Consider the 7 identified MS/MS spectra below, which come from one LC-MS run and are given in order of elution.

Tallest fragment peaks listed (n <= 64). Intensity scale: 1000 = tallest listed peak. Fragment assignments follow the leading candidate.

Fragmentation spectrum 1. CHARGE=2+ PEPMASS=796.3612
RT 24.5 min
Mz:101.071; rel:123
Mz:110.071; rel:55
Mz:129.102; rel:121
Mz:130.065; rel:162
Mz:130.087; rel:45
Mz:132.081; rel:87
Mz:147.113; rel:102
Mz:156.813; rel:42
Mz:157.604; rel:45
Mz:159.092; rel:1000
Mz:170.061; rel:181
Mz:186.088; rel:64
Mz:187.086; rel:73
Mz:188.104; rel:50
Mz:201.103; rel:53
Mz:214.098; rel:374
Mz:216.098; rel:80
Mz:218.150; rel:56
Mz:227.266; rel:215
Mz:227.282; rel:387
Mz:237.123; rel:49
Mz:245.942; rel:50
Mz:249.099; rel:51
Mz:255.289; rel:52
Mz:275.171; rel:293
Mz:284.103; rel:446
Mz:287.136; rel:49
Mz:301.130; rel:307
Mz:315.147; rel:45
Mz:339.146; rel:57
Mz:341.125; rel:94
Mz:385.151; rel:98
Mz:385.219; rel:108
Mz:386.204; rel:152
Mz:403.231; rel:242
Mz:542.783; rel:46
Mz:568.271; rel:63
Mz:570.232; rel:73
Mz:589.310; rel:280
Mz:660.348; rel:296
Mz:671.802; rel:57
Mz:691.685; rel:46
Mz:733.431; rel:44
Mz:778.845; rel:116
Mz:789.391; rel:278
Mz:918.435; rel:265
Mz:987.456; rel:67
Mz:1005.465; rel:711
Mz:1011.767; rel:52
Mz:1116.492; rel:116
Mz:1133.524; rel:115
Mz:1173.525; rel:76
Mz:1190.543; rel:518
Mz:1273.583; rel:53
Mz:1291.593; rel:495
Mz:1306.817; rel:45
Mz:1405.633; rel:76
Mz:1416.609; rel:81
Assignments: y_1 (147.113), y_2 (218.150), y_3 (275.171), y_4 (403.231), y_5 (589.310), y_6 (660.348), y_7 (789.391), y_8 (918.435), y_9 (1005.465), y_10 (1133.524), y_11 (1190.543), y_12 (1291.593), y_13 (1405.633), b_2 (301.130), y_1-H2O (129.102), y_1-NH3 (130.087), y_4-H2O (385.219), y_4-NH3 (386.204), y_9-H2O (987.456), y_10-NH3 (1116.492), y_11-NH3 (1173.525), y_12-H2O (1273.583), b_2-NH3 (284.103), b_3-NH3 (385.151), b_5-NH3 (570.232), int GQ (186.088), int NT-CO (188.104), int NT (216.098), int TGQ (287.136), int WQ (315.147), imm(Q) (101.071), imm(W) (159.092)
Candidates, best first: {"WNTGQSEEAWQGAK": "99%"}

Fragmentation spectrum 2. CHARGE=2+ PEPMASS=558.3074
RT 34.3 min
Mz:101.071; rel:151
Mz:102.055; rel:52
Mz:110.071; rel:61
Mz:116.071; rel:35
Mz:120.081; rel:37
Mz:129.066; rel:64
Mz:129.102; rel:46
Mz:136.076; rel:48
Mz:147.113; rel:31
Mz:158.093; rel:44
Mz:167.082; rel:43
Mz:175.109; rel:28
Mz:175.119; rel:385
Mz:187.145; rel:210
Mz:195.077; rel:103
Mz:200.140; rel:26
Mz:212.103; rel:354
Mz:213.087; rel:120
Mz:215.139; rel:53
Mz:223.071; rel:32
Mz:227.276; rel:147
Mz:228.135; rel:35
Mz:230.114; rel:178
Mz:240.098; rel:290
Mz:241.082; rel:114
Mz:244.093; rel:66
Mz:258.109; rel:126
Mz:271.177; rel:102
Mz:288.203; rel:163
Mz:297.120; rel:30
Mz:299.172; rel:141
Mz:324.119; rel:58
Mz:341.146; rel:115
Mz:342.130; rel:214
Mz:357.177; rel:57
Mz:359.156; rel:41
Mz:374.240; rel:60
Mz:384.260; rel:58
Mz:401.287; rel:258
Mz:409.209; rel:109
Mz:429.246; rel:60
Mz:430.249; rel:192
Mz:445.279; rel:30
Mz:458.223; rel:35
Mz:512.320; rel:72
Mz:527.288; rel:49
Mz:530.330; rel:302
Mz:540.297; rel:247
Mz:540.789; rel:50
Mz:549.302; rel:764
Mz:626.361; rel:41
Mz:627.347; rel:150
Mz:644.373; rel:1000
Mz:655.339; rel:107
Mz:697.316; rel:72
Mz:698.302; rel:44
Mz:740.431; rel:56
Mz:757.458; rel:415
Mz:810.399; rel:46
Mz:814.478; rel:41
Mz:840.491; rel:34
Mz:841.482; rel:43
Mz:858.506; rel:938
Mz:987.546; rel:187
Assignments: y_1 (175.119), y_2 (288.203), y_3 (401.287), y_4 (530.330), y_5 (644.373), y_6 (757.458), y_7 (858.506), y_8 (987.546), b_2 (258.109), b_3 (359.156), y_1-NH3 (158.093), y_2-NH3 (271.177), y_3-NH3 (384.260), y_4-H2O (512.320), y_5-H2O (626.361), y_5-NH3 (627.347), y_6-NH3 (740.431), y_7-H2O (840.491), y_7-NH3 (841.482), b_2-H2O (240.098), b_2-NH3 (241.082), b_3-H2O (341.146), b_3-NH3 (342.130), b_6-H2O (697.316), b_6-NH3 (698.302), b_7-H2O (810.399), a_1 (101.071), a_2 (230.114), parent-H2O^2+ (549.302), int TL-CO (187.145), int LN-CO (200.140), int TL (215.139), int LN (228.135), int NE (244.093), int LNE (357.177), int ETLN (458.223), imm(E) (102.055)
Candidates, best first: {"QETLNEILR": "99%"}

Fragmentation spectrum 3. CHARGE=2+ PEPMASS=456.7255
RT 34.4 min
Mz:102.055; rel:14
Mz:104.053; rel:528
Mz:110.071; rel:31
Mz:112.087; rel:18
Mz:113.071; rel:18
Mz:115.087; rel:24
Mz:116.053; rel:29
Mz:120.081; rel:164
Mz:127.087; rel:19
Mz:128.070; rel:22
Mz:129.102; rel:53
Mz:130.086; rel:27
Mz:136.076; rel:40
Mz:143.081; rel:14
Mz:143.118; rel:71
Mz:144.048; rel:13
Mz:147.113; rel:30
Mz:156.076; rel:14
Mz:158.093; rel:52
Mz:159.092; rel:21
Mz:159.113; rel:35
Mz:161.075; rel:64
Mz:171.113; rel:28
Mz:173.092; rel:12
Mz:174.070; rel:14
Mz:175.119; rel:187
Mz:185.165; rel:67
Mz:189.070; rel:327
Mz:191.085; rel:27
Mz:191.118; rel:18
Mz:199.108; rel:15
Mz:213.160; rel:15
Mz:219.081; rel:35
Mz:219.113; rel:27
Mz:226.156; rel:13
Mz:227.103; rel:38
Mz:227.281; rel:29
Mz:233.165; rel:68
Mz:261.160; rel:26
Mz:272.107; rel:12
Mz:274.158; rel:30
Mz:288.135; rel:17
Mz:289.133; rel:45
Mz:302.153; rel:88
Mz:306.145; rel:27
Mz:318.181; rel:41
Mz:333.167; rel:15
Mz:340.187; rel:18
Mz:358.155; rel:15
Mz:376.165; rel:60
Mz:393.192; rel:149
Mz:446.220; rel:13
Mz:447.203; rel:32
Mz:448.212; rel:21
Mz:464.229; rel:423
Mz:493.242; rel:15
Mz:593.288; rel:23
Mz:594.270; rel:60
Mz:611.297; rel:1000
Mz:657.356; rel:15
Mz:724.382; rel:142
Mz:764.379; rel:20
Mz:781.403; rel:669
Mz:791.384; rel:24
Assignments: y_1 (175.119), y_3 (393.192), y_4 (464.229), y_5 (611.297), y_6 (724.382), y_7 (781.403), b_2 (189.070), b_3 (302.153), y_1-NH3 (158.093), y_2-NH3 (289.133), y_3-NH3 (376.165), y_4-H2O (446.220), y_4-NH3 (447.203), y_5-H2O (593.288), y_5-NH3 (594.270), y_7-NH3 (764.379), a_2 (161.075), a_3 (274.158), parent-NH3^2+ (448.212), int GI-CO (143.118), int GI (171.113), int SM-CO (191.085), int FA-CO (191.118), int SM (219.081), int FA (219.113), int IF-CO (233.165), int IF (261.160), int FAS-H2O (288.135), int FAS (306.145), int GIF (318.181), imm(M) (104.053), imm(R-NH3) (112.087), imm(F) (120.081)
Candidates, best first: {"MGIFASMR": "99%"}

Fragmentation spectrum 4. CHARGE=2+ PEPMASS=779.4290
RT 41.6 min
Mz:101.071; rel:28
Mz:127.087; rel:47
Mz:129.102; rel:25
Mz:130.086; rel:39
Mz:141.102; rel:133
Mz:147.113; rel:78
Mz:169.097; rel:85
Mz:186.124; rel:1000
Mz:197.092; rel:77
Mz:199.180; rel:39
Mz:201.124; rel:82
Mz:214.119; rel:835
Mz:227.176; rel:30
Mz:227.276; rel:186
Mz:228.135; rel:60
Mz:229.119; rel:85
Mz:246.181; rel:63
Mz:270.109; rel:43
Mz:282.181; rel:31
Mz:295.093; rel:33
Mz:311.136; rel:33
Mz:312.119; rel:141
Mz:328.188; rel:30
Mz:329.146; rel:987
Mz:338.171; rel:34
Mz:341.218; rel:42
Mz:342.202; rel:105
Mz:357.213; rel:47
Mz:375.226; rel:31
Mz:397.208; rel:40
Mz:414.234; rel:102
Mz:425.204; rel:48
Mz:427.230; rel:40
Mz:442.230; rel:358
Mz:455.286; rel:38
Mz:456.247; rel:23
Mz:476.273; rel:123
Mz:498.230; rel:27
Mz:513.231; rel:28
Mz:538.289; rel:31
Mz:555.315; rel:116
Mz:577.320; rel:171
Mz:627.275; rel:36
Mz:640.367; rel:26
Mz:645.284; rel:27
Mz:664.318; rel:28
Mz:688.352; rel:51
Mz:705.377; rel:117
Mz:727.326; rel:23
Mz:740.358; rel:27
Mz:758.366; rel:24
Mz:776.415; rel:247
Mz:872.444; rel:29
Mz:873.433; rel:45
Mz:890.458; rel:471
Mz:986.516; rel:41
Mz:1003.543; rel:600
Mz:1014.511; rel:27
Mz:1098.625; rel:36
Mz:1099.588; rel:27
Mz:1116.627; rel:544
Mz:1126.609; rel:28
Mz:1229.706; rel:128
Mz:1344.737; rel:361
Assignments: y_1 (147.113), y_2 (246.181), y_3 (375.226), y_4 (476.273), y_5 (577.320), y_6 (705.377), y_7 (776.415), y_8 (890.458), y_9 (1003.543), y_10 (1116.627), y_11 (1229.706), y_12 (1344.737), b_2 (214.119), b_3 (329.146), b_4 (442.230), b_5 (555.315), y_1-H2O (129.102), y_1-NH3 (130.086), y_3-H2O (357.213), y_6-NH3 (688.352), y_8-H2O (872.444), y_8-NH3 (873.433), y_9-NH3 (986.516), y_10-H2O (1098.625), b_2-NH3 (197.092), b_3-H2O (311.136), b_3-NH3 (312.119), b_4-NH3 (425.204), b_5-NH3 (538.289), a_2 (186.124), a_4 (414.234), int II-CO (199.180), int DI-CO (201.124), int II (227.176), int LN (228.135), int DI (229.119), int VDI (328.188), int ILN (341.218), int DII (342.202), int LNAQ (427.230), int DIIL (455.286), imm(Q) (101.071)
Candidates, best first: {"NVDIILNAQTTEVK": "99%"}

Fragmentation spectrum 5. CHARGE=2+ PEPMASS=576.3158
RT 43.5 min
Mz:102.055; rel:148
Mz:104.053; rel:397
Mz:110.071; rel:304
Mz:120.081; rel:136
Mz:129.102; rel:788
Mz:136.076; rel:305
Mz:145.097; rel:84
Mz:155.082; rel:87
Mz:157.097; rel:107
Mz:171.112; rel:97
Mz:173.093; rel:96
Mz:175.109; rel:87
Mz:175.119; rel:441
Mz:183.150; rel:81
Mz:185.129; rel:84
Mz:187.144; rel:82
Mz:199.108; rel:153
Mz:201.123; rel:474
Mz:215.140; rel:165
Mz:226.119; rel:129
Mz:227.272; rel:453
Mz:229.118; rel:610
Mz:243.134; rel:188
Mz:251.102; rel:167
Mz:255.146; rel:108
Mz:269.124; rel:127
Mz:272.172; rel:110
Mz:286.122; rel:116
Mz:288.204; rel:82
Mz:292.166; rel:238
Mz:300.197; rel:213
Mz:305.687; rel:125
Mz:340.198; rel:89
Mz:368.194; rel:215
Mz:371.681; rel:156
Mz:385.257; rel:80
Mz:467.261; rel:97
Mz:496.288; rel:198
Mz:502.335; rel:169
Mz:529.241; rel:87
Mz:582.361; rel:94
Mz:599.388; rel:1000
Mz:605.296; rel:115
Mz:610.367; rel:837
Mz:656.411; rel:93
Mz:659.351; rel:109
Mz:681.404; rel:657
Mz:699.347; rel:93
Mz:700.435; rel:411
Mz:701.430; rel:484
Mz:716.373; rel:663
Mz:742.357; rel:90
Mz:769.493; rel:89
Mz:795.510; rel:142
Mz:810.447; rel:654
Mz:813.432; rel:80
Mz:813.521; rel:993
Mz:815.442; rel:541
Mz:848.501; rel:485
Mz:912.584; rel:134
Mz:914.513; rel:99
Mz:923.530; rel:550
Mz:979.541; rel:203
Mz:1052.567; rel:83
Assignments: y_1 (175.119), y_2 (288.204), y_7 (701.430), y_8 (848.501), y_9 (979.541), b_2 (173.093), b_2-H2O (155.082), b_3-H2O (286.122), a_2 (145.097), imm(M) (104.053), imm(F) (120.081)
Candidates, best first: {"ATMFGSVAVIR": "99%"}

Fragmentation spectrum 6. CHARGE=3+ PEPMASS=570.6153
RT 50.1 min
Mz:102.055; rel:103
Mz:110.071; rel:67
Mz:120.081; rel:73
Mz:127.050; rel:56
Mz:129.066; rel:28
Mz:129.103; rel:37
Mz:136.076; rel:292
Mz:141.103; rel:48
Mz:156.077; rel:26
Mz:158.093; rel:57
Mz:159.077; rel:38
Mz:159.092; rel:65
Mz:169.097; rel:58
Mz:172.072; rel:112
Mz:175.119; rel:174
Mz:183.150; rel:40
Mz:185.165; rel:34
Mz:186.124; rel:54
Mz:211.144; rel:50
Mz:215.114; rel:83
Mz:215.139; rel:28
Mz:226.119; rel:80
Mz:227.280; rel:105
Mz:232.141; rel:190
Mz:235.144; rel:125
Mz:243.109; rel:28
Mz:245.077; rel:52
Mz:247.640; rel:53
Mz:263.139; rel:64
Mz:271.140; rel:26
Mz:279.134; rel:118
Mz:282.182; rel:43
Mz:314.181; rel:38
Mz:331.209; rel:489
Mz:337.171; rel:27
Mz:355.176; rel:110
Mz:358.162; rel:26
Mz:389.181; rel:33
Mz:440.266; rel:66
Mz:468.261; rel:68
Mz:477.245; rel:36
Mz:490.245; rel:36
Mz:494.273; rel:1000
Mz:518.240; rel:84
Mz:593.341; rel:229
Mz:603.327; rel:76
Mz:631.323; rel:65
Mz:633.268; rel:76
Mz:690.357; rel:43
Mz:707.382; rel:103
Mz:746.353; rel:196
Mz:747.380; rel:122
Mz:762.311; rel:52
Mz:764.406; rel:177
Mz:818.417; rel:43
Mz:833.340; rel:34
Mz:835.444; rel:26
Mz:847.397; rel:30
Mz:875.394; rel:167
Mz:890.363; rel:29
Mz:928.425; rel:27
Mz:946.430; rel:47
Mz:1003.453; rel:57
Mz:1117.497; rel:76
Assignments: y_1 (175.119), y_2 (232.141), y_3 (331.209), y_4 (494.273), y_4^2+ (247.640), y_5 (593.341), y_6 (707.382), y_7 (764.406), y_8 (835.444), b_2 (211.144), b_3 (282.182), b_4 (468.261), b_5 (631.323), b_6 (746.353), b_7 (875.394), b_8 (946.430), b_9 (1003.453), b_10 (1117.497), y_1-NH3 (158.093), y_2-NH3 (215.114), y_3-NH3 (314.181), y_4-NH3 (477.245), y_6-NH3 (690.357), y_7-NH3 (747.380), y_8-NH3 (818.417), b_8-H2O (928.425), a_2 (183.150), a_4 (440.266), a_5 (603.327), a_7 (847.397), int AG (129.066), int PA-CO (141.103), int PA (169.097), int GN (172.072), int VY-CO (235.144), int AGN (243.109), int DE (245.077), int VY (263.139), int GNV (271.140), int PAW (355.176), int PAWY (518.240), int PAWYD (633.268), int PAWYDE (762.311), imm(E) (102.055), imm(Y) (136.076), imm(W) (159.092)
Candidates, best first: {"IPAWYDEAGNVYVGR": "98%"}

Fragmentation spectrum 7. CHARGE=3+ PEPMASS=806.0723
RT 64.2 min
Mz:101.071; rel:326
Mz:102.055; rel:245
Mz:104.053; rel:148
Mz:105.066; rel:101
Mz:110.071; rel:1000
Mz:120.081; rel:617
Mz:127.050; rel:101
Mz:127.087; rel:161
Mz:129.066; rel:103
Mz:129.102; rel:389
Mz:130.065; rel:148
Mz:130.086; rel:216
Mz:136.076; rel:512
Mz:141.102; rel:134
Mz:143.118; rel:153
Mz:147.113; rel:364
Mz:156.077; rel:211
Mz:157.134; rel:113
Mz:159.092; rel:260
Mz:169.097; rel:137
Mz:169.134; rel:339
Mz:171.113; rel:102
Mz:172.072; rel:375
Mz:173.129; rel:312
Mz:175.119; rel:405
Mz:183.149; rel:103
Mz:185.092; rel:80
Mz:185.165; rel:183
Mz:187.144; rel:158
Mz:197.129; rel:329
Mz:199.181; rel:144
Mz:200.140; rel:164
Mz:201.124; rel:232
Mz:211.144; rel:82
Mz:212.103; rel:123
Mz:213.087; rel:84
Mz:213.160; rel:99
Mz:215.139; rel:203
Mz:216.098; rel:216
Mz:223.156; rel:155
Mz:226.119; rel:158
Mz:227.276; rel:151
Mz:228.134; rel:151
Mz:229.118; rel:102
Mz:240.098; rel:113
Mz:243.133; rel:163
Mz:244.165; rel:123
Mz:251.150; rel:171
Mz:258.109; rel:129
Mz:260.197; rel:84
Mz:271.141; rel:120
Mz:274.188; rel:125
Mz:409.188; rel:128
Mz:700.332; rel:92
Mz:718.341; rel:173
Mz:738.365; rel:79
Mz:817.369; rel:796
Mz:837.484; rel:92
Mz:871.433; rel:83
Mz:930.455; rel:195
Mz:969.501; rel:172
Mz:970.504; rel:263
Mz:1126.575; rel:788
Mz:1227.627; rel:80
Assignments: y_1 (175.119), y_7 (817.369), y_7^2+ (409.188), y_8 (930.455), y_10 (1126.575), y_11 (1227.627), b_2 (258.109), b_6 (718.341), b_2-H2O (240.098), b_6-H2O (700.332), a_1 (101.071), imm(E) (102.055), imm(F) (120.081)
Candidates, best first: {"QELEAFIEQTTPVLPASEEER": "90%"}

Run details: The protein sample was treated with trypsin for digestion. Fragmentation method: HCD.